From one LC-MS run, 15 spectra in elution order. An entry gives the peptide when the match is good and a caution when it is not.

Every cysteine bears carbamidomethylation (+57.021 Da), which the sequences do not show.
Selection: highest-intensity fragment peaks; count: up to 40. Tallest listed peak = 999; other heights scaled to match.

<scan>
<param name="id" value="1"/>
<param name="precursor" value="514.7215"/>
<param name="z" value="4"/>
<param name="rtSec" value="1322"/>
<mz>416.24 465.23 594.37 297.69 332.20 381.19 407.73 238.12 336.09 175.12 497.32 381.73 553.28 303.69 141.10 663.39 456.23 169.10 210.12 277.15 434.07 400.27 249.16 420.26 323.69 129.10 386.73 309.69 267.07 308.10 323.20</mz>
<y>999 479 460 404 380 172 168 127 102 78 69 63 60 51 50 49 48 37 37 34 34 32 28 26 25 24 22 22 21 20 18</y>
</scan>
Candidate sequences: no reliable match

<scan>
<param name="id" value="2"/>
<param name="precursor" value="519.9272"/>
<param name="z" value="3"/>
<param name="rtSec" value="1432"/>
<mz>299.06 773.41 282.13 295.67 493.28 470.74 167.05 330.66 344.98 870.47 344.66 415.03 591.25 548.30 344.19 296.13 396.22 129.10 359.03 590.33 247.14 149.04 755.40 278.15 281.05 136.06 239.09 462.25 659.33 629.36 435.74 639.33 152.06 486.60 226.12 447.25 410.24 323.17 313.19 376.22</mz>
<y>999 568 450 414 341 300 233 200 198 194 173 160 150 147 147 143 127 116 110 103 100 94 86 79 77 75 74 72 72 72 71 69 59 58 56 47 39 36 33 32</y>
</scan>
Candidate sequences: {"SKT(ph)PPPPPQTAQTK": 0.50, "S(ph)KTPPPPPQTAQTK": 0.50}
The peaks do not settle the modification site.
Fragment matches for the first candidate:
y3 376.22
y4 447.25
y5 548.30
y7 773.41
y8 870.47
y8^2 435.74
b5 591.25
b5^2 296.13
b6^2 344.66
y1-H2O 129.10
y6-NH3 659.33
y7-H2O 755.40
b4-H3PO4 396.22
b4-NH3^2 239.09
b5-H3PO4 493.28
b5-H3PO4^2 247.14
b6-H3PO4 590.33
b6-H3PO4^2 295.67
b7-H3PO4^2 344.19
int(PQ) 226.12
int(PPQ) 323.17

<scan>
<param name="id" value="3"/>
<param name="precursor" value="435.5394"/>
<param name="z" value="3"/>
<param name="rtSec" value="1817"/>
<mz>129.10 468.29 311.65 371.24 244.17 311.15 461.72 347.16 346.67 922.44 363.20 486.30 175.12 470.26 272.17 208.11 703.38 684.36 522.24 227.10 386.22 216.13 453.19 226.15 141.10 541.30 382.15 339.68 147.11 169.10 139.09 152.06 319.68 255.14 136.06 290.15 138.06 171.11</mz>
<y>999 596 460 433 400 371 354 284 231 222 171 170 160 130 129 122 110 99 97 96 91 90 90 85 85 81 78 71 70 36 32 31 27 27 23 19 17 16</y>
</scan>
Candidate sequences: {"SKPS(ph)FHAPEPK": 0.80, "S(ph)KPSFHAPEPK": 0.10}
The peaks do not settle the modification site.
Fragment matches for the first candidate:
y1 147.11
y2 244.17
y4 470.26
y5 541.30
y6^2 339.68
b2 216.13
y1-H2O 129.10
y2-H2O 226.15

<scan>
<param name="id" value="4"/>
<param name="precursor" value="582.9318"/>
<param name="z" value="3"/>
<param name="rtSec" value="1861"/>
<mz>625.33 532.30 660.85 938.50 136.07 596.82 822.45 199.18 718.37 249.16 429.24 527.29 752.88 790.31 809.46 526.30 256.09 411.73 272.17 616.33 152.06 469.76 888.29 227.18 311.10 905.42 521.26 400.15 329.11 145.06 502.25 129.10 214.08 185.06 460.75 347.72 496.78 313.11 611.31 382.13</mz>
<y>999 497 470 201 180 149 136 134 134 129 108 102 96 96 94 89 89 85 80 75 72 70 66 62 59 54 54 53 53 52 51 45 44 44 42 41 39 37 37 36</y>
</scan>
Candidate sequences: unknown

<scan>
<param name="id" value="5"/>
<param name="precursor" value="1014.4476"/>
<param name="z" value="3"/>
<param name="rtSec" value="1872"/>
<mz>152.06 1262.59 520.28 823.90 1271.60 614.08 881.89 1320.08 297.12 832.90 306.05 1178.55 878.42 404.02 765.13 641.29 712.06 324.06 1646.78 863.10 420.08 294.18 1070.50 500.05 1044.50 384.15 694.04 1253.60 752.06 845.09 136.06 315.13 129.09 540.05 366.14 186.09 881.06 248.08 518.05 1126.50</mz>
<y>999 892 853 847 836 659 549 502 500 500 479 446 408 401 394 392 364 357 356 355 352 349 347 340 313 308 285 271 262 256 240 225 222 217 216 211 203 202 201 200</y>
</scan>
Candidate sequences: {"EGQSPASQAGTQHPPAQATAHSQSS(ph)PEFK": 0.60, "EGQSPASQAGTQHPPAQATAHSQS(ph)SPEFK": 0.15, "EGQSPASQAGTQHPPAQATAHS(ph)QSSPEFK": 0.10, "EGQSPASQAGTQHPPAQAT(ph)AHSQSSPEFK": 0.05}
The peaks do not settle the modification site.
Fragment matches for the first candidate:
y2 294.18
y4 520.28
y16^2 881.89
b3 315.13
y12-H3PO4 1271.60
y16-H3PO4^2 832.90
y20-H3PO4^2 1044.50
b3-H2O 297.12
b4-H2O 384.15

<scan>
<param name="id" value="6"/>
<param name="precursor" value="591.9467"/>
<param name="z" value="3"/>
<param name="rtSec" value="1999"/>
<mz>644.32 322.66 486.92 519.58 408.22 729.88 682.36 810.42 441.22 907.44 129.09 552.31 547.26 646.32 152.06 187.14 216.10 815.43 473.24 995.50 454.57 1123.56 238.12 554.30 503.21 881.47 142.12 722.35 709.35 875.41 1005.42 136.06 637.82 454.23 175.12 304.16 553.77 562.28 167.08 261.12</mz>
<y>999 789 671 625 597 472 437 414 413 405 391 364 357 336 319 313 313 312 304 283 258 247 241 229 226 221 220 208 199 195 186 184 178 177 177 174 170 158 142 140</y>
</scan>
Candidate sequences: {"LTTS(ph)PAQNAQQLHER": 0.65, "LT(ph)TSPAQNAQQLHER": 0.20, "LTT(ph)SPAQNAQQLHER": 0.10}
The peaks do not settle the modification site.
Fragment matches for the first candidate:
y1 175.12
y2 304.16
y3 441.22
y4 554.30
y5 682.36
y6 810.42
y7 881.47
y8 995.50
y9 1123.56
y9^2 562.28
y11^2 646.32
y9-NH3^2 553.77
y11-NH3^2 637.82
a2 187.14

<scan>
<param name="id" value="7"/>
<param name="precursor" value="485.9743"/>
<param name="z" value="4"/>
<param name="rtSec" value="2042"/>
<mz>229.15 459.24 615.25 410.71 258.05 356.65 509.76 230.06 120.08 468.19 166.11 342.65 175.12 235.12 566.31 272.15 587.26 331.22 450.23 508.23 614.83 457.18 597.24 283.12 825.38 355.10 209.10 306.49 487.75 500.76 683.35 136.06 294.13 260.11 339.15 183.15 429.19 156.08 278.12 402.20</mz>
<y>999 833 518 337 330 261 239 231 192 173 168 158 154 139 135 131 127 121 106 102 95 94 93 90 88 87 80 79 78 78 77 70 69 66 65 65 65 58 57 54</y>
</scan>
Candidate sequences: {"ASHGDFPLTPHAS(ph)PDRR": 0.99}
Explained intensity: 61%
Bonds covered: 8 of 16
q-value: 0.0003
Order not shown by the fragments: A1-D5, P10-S13, P14-D15
Fragment matches:
y1 175.12
y2 331.22
y2^2 166.11
y4^2 272.15
y8^2 508.23
y8^3 339.15
b5 468.19
b6 615.25
b7^2 356.65
b8 825.38
y6-H3PO4 683.35
y7-H3PO4^2 410.71
y8-H3PO4^2 459.24
y9-H3PO4^2 509.76
y10-H3PO4^2 566.31
y11-H3PO4^2 614.83
b3-H2O 278.12
b6-H2O 597.24
a6 587.26
int(HA) 209.10
int(PH) 235.12
int(HGDF) 457.18
imm F 120.08

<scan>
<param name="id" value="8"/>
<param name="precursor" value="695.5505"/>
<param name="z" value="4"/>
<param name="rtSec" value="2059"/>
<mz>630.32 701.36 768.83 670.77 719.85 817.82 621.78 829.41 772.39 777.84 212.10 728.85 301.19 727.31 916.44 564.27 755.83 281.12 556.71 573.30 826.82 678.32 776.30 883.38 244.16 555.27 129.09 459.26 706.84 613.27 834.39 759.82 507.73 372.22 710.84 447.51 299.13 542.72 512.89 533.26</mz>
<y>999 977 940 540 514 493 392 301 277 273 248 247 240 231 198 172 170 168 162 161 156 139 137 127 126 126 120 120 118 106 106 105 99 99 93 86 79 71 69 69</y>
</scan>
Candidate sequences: {"SRS(ph)HTS(ph)EGAHLDITPNSGAAGNSAGPK": 0.25, "S(ph)RS(ph)HTSEGAHLDITPNSGAAGNSAGPK": 0.20, "S(ph)RSHTS(ph)EGAHLDITPNSGAAGNSAGPK": 0.20, "SRSHT(ph)S(ph)EGAHLDITPNSGAAGNSAGPK": 0.15}
The peaks do not settle the modification site.
Fragment matches for the first candidate:
y2 244.16
y3 301.19
y4 372.22
y5 459.26
y6 573.30
y7 630.32
y8 701.36
y9 772.39
y10 829.41
y11 916.44
y13^2 564.27
y16^2 728.85
b13^2 776.30
b14^2 826.82
y13-H2O^2 555.27
y16-H2O^2 719.85
b10-H3PO4^2 556.71
b12-H3PO4^2 670.77
b13-H3PO4^2 727.31
b14-H3PO4^2 777.84
b14-H2O^2 817.82
b16-H3PO4^2 883.38
int(PN) 212.10
int(PNS-H2O) 281.12
int(PNS) 299.13

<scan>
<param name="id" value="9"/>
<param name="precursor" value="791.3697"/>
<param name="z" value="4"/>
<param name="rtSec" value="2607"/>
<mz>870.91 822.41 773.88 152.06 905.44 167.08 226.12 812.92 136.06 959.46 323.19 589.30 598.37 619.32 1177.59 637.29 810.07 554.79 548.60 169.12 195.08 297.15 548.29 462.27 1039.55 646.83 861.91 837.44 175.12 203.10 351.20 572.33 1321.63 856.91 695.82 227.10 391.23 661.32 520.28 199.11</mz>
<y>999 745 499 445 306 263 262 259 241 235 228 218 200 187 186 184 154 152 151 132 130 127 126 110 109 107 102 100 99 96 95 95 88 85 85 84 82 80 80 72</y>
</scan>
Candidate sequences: {"AGADGPPAPPGAPQAPS(ph)PPQGSPQDQHHFLR": 0.90}
Explained intensity: 43%
Bonds covered: 9 of 30
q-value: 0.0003
Order not shown by the fragments: A1-A8, P9-A12, P13-S17, P19-Q20, G21-S22, P23-D25, Q26-H27, H28-L30
Fragment matches:
y1 175.12
y4 572.33
y6 837.44
y9 1177.59
y9^2 589.30
y11 1321.63
y11^2 661.32
y13^2 773.88
y14^2 822.41
y14^3 548.60
b8 637.29
b12 959.46
y15-H3PO4^2 856.91
y16-H3PO4^2 905.44
int(PGA) 226.12
int(APQ) 297.15

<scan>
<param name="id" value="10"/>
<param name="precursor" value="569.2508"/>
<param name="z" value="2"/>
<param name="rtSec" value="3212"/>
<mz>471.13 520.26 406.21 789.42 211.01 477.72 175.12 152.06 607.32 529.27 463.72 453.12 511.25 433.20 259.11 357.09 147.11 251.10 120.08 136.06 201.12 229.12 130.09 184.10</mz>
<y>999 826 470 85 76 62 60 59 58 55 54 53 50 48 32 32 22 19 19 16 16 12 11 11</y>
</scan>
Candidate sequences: unidentified

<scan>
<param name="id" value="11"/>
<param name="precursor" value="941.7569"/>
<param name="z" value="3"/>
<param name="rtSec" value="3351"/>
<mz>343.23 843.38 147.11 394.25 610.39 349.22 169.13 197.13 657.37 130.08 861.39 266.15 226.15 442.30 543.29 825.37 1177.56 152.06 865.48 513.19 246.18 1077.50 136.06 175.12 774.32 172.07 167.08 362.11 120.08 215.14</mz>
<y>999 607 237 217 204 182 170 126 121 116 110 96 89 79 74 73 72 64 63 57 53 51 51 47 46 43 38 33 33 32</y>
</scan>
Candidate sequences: none found

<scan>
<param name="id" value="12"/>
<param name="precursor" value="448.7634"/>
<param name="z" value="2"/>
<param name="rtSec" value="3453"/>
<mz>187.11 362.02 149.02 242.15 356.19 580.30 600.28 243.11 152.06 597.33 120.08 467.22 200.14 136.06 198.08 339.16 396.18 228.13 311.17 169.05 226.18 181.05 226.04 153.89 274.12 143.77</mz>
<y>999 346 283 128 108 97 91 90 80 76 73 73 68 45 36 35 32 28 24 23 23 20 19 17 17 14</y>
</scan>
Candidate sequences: none found

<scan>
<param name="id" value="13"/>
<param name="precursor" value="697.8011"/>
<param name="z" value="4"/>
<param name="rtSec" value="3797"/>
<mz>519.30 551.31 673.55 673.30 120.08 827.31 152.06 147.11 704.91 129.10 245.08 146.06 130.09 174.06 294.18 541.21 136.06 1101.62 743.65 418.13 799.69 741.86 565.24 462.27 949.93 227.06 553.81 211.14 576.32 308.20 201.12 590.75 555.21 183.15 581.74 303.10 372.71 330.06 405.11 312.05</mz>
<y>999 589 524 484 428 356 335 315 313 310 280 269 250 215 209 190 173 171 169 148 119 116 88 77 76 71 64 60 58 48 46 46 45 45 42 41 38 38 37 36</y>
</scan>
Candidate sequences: no confident match

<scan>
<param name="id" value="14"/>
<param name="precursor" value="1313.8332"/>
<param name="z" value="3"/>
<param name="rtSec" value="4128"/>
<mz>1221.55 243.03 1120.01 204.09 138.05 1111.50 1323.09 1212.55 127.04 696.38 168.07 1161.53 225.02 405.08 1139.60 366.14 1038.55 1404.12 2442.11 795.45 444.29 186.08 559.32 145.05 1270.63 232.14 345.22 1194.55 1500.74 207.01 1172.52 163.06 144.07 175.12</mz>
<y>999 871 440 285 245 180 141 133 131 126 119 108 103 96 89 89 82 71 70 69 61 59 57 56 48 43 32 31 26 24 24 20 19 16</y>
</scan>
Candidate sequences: no peptide assigned

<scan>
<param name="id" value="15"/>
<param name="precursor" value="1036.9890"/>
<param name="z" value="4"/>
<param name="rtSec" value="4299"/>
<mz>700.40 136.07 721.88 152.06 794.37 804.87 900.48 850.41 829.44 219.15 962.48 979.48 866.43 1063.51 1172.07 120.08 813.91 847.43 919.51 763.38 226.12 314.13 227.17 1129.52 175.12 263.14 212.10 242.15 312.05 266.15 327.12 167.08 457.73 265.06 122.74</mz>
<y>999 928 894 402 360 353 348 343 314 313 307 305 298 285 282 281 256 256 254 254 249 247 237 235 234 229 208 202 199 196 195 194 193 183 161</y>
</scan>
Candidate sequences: unidentified

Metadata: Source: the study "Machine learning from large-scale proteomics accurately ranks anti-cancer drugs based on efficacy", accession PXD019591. This one is from Homo sapiens. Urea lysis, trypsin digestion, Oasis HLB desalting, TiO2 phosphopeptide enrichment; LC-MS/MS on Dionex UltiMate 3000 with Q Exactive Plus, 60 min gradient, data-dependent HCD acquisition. Sample details: material: cancer cell line. The proteins underwent trypsin digestion. Instrument for these spectra: Q Exactive Plus.